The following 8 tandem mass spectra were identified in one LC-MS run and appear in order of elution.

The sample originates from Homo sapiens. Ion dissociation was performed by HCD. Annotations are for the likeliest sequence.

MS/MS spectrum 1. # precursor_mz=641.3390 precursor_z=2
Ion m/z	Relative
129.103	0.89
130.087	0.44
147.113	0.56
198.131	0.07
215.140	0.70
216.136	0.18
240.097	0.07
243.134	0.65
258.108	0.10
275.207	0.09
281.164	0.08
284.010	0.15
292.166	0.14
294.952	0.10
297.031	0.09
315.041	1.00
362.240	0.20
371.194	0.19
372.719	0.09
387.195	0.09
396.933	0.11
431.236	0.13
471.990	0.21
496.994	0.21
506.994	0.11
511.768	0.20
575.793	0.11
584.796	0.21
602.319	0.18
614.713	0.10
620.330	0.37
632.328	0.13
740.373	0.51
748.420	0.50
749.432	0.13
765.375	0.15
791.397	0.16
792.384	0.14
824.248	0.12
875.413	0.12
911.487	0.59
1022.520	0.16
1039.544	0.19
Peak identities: 129.103 y(1)-H2O+, 130.087 y(1)-NH3+, 147.113 y(1)+, 215.140 a(2)+, 216.136 internal SK, 240.097 internal EQ-H2O, 243.134 b(2)+, 258.108 internal EQ, 275.207 y(2)+, 292.166 internal YK, 362.240 y(3)+, 371.194 b(3)+, 387.195 b(6)-H2O++, 511.768 y(8)-NH3++, 575.793 y(9)-H2O++, 584.796 y(9)++, 602.319 y(5)-H2O+, 620.330 y(5)+, 632.328 precursor-H2O++, 748.420 y(6)+, 791.397 b(6)+, 911.487 y(7)+, 1022.520 y(8)-NH3+, 1039.544 y(8)+
Best candidate: LEQYKEESKK
Est. probability: 0.99
Modified residues: none
Chemical formula: C56H92N14O20
Error: +1.7 ppm
Matched intensity: 66%
From protein: Heterogeneous nuclear ribonucleoprotein U (HNRNPU, Q00839)

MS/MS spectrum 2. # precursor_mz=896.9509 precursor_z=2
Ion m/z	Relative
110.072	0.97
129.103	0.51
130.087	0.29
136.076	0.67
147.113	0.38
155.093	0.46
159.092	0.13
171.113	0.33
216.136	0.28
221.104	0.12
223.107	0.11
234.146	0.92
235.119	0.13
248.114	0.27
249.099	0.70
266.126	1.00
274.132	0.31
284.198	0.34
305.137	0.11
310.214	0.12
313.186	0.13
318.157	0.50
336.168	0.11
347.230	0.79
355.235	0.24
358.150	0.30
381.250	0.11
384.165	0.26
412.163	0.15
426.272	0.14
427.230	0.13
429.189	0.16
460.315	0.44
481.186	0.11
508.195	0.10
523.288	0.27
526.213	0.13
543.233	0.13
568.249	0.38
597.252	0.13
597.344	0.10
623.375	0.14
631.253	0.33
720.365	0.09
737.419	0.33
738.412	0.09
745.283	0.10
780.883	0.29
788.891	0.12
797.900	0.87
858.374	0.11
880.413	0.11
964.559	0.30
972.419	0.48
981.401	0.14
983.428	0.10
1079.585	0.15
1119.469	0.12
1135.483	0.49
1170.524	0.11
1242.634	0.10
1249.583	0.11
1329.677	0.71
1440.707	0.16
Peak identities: 110.072 imm. H, 129.103 y(1)-H2O+, 130.087 y(1)-NH3+, 136.076 imm. Y, 147.113 y(1)+, 171.113 a(2)+, 216.136 y(2)-H2O+, 234.146 y(2)+, 235.119 internal PH, 266.126 internal HQ, 318.157 b(3)-H2O+, 336.168 b(3)+, 347.230 y(3)+, 460.315 y(4)+, 623.375 y(5)+, 720.365 y(12)-H2O++, 737.419 y(6)+, 788.891 y(13)-H2O++, 797.900 y(13)++, 964.559 y(8)+, 1079.585 y(9)+, 1170.524 b(10)+, 1242.634 y(10)+, 1329.677 y(11)+, 1440.707 y(12)-NH3+
Best candidate: TPHQSYDNLNYILSK
Est. probability: 0.99
Modified residues: none
Chemical formula: C80H121N21O26
Error: +4.5 ppm
Matched intensity: 56%
From protein: 3 beta-hydroxysteroid dehydrogenase/Delta 5-->4-isomerase type 2 (HSD3B2, P26439)

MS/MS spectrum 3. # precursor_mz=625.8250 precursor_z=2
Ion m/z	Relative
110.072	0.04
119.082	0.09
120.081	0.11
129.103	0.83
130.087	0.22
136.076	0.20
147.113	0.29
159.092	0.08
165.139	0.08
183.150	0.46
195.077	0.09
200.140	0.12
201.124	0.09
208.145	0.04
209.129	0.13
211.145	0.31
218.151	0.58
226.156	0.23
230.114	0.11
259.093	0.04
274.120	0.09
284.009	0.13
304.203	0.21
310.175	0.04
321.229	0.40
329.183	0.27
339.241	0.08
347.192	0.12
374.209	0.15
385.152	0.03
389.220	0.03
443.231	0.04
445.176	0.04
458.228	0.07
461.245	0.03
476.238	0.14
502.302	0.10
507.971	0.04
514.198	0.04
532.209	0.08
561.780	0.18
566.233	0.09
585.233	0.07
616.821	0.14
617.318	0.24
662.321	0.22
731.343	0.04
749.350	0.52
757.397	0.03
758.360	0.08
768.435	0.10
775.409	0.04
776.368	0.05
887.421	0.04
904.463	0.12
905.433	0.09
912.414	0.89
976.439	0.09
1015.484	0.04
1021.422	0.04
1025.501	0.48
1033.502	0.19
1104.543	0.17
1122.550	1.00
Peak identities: 129.103 y(1)-H2O+, 130.087 y(1)-NH3+, 136.076 imm. Y, 147.113 y(1)+, 159.092 imm. W, 183.150 internal PL-CO, 200.140 y(2)-H2O+, 201.124 y(2)-NH3+, 208.145 b(2)-H2O+, 209.129 b(2)-NH3+, 211.145 internal PL, 218.151 y(2)+, 226.156 b(2)+, 259.093 internal EE, 274.120 internal SW, 321.229 b(3)-H2O+, 329.183 y(3)-H2O+, 339.241 b(3)+, 347.192 y(3)+, 374.209 internal PLY, 445.176 internal WEE, 458.228 y(4)-H2O+, 461.245 internal PLYS, 476.238 y(4)+, 502.302 b(4)+, 532.209 internal SWEE, 561.780 y(9)++, 616.821 precursor-H2O++, 617.318 precursor-NH3++, 662.321 y(5)+, 731.343 y(6)-H2O+, 749.350 y(6)+, 775.409 b(6)+, 776.368 internal PLYSWE, 904.463 b(7)+, 912.414 y(7)+, 1015.484 b(8)-H2O+, 1025.501 y(8)+, 1033.502 b(8)+, 1104.543 b(9)+, 1122.550 y(9)+
Best candidate: KPLYSWEEAK
Est. probability: 0.99
Modified residues: none
Chemical formula: C59H87N13O17
Error: +0.9 ppm
Matched intensity: 85%

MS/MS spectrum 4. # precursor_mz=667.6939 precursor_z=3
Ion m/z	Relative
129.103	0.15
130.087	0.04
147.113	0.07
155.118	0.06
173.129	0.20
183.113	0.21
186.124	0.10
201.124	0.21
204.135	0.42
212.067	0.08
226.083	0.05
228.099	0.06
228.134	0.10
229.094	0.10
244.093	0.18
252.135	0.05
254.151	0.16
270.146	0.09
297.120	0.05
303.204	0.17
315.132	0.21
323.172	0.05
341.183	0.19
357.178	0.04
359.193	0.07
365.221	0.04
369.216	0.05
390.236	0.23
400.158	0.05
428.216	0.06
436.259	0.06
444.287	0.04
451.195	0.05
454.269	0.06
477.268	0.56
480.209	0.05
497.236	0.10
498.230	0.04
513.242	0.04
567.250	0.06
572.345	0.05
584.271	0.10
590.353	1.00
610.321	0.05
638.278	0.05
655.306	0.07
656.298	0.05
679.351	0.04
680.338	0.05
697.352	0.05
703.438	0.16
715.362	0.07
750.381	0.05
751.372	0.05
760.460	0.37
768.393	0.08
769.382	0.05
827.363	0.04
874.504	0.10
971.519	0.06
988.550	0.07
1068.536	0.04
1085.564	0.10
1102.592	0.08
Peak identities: 129.103 y(1)-H2O+, 130.087 y(1)-NH3+, 147.113 y(1)+, 173.129 a(2)+, 183.113 b(2)-H2O+, 186.124 y(2)-H2O+, 201.124 b(2)+, 204.135 y(2)+, 226.083 internal NE-H2O, 228.134 internal IN, 229.094 internal NN, 244.093 internal NE, 254.151 b(3)-H2O+, 297.120 internal NEA-H2O, 303.204 y(3)+, 315.132 internal NEA, 341.183 b(4)-H2O+, 357.178 internal INE, 359.193 b(4)+, 390.236 y(4)+, 400.158 internal NNNG, 428.216 internal INEA, 454.269 b(5)-H2O+, 477.268 y(5)+, 572.345 y(6)-H2O+, 590.353 y(6)+, 697.352 b(7)-H2O+, 703.438 y(7)+, 715.362 b(7)+, 760.460 y(8)+, 768.393 b(8)-H2O+, 769.382 b(8)-NH3+, 874.504 y(9)+, 971.519 y(10)-NH3+, 988.550 y(10)+, 1085.564 y(11)-NH3+, 1102.592 y(11)+
Best candidate: LSASINEALNNNGILSSVGK
Est. probability: 0.99
Modified residues: none
Chemical formula: C84H145N25O31
Error: +3.0 ppm
Matched intensity: 80%

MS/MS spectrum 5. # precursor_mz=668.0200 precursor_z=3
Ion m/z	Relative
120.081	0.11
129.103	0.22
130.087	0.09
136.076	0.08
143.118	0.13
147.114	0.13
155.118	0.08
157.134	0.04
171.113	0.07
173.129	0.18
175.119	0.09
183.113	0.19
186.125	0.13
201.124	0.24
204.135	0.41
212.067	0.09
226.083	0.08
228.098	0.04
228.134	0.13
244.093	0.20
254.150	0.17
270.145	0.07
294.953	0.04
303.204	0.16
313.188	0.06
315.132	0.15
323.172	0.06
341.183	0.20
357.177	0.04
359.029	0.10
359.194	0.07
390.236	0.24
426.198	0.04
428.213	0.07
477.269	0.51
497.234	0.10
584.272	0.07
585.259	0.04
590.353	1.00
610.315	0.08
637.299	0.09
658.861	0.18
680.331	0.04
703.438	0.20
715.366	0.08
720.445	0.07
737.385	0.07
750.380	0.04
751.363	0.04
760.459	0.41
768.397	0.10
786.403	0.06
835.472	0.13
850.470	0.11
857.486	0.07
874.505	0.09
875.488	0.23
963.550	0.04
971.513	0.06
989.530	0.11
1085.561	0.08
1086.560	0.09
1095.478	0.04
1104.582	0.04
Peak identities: 129.103 y(1)-H2O+, 130.087 y(1)-NH3+, 143.118 internal GI-CO, 147.114 y(1)+, 171.113 internal GI, 173.129 a(2)+, 183.113 b(2)-H2O+, 186.125 y(2)-H2O+, 201.124 b(2)+, 204.135 y(2)+, 226.083 internal NE-H2O, 228.134 internal IN, 244.093 internal NE, 254.150 b(3)-H2O+, 303.204 y(3)+, 315.132 internal NEA, 341.183 b(4)-H2O+, 357.177 internal INE, 359.194 b(4)+, 390.236 y(4)+, 428.213 internal INEA, 477.269 y(5)+, 590.353 y(6)+, 703.438 y(7)+, 715.366 b(7)+, 760.459 y(8)+, 768.397 b(8)-H2O+, 786.403 b(8)+, 875.488 y(9)+, 971.513 y(10)-H2O+, 989.530 y(10)+, 1085.561 y(11)-H2O+, 1086.560 y(11)-H2O+ iso1
Best candidate: LSASINEALNNN[Deamidated]GILSSVGK
Est. probability: 0.90
Also possible: LSASINEALNN[Deamidated]NGILSSVGK (prob. 0.10)
Modified residues: deamidation on N12
Chemical formula: C84H144N24O32
Error: +0.2 ppm
Matched intensity: 74%

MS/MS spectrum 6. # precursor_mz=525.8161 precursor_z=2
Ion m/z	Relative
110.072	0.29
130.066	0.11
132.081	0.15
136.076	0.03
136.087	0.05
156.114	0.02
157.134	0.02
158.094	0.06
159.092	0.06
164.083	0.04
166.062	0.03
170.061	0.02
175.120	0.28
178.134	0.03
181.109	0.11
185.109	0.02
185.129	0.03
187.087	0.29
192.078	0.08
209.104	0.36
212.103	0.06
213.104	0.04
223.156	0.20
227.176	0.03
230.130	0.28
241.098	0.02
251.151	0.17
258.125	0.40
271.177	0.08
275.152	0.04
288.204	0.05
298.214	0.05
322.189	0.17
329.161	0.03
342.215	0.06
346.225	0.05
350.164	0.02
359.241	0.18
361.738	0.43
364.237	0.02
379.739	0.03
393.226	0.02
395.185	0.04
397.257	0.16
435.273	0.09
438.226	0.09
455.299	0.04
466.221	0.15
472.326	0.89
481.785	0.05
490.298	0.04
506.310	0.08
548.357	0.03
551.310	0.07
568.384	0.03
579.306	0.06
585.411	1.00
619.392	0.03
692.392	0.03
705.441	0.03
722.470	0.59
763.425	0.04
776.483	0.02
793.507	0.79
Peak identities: 110.072 imm. H, 157.134 internal LA-CO, 158.094 y(1)-NH3+, 159.092 imm. W, 175.120 y(1)+, 181.109 internal AH-CO, 185.129 internal LA, 209.104 internal AH, 223.156 internal HI-CO, 227.176 internal IL, 230.130 a(2)+, 251.151 internal HI, 258.125 b(2)+, 271.177 y(2)-NH3+, 288.204 y(2)+, 298.214 internal ILA, 322.189 internal AHI, 329.161 b(3)+, 342.215 y(3)-NH3+, 359.241 y(3)+, 361.738 y(6)++, 364.237 internal HIL, 395.185 internal WAH, 397.257 y(7)++, 435.273 internal AHIL, 438.226 a(4)+, 455.299 y(4)-NH3+, 466.221 b(4)+, 472.326 y(4)+, 481.785 y(8)-NH3++, 490.298 y(8)++, 551.310 a(5)+, 568.384 y(5)-NH3+, 579.306 b(5)+, 585.411 y(5)+, 692.392 b(6)+, 705.441 y(6)-NH3+, 722.470 y(6)+, 763.425 b(7)+, 776.483 y(7)-NH3+, 793.507 y(7)+
Best candidate: AWAHILALR
Est. probability: 0.99
Modified residues: none
Chemical formula: C50H79N15O10
Error: +4.0 ppm
Matched intensity: 85%

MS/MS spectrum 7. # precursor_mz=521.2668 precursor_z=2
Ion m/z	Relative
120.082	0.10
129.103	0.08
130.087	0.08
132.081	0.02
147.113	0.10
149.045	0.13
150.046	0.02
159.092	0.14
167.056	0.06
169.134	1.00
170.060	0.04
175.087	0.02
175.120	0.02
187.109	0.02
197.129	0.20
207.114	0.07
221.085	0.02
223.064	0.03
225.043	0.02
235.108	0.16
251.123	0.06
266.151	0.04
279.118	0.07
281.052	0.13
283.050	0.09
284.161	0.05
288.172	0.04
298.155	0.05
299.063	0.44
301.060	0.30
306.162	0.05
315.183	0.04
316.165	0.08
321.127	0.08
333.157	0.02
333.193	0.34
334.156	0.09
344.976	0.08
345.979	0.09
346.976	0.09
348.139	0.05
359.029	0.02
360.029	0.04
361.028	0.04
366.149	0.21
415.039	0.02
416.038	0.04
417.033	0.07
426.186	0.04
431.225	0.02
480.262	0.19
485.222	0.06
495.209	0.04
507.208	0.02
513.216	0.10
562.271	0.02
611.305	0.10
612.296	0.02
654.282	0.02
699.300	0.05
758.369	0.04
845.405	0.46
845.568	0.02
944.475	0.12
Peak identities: 120.082 imm. F, 129.103 y(1)-H2O+, 130.087 y(1)-NH3+, 147.113 y(1)+, 159.092 imm. W, 169.134 a(2)+, 187.109 internal VS, 197.129 b(2)+, 207.114 internal SF-CO, 235.108 internal SF, 251.123 internal FM-CO, 266.151 b(3)-H2O+, 279.118 internal FM, 284.161 b(3)+, 306.162 internal FW-CO, 315.183 y(2)-H2O+, 316.165 y(2)-NH3+, 333.193 y(2)+, 334.156 internal FW, 348.139 internal SFM-H2O, 366.149 internal SFM, 426.186 internal FMF, 480.262 y(3)+, 513.216 internal SFMF, 562.271 b(5)+, 611.305 y(4)+, 758.369 y(5)+, 845.405 y(6)+, 944.475 y(7)+
Best candidate: PVSFMFWK
Est. probability: 0.99
Modified residues: none
Chemical formula: C53H72N10O10S
Error: +3.5 ppm
Matched intensity: 64%
From protein: Methylenetetrahydrofolate reductase (NADPH) (MTHFR, P42898)

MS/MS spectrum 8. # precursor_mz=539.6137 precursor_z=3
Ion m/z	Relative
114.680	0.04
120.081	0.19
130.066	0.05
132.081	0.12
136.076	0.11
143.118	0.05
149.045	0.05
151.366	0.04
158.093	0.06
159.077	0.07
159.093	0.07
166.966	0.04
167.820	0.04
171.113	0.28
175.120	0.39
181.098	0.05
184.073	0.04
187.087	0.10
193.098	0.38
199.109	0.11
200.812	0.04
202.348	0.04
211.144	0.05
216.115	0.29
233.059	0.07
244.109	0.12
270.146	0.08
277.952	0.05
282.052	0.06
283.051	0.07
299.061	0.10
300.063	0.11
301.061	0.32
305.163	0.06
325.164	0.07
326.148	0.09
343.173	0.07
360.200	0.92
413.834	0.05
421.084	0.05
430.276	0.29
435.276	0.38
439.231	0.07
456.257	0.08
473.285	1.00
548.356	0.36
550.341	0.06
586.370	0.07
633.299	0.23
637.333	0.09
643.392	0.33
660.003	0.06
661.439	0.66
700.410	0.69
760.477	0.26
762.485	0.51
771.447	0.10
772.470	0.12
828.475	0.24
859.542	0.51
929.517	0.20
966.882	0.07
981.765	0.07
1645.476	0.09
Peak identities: 158.093 y(1)-NH3+, 159.093 imm. W, 175.120 y(1)+, 343.173 y(3)-NH3+, 360.200 y(3)+, 456.257 y(4)-NH3+, 473.285 y(4)+, 586.370 y(5)+, 643.392 y(6)+, 700.410 y(7)+, 771.447 y(8)+, 828.475 y(9)+, 929.517 y(10)+
Best candidate: [Acetyl]-WSC[Carbamidomethyl]LVTGAGGLLGQR
Est. probability: 0.99
Modified residues: acetylation on the N-terminus and carbamidomethylation on C3
Chemical formula: C70H113N21O21S
Error: +3.2 ppm
Matched intensity: 36%
From protein: 3 beta-hydroxysteroid dehydrogenase/Delta 5-->4-isomerase type 2 (HSD3B2, P26439)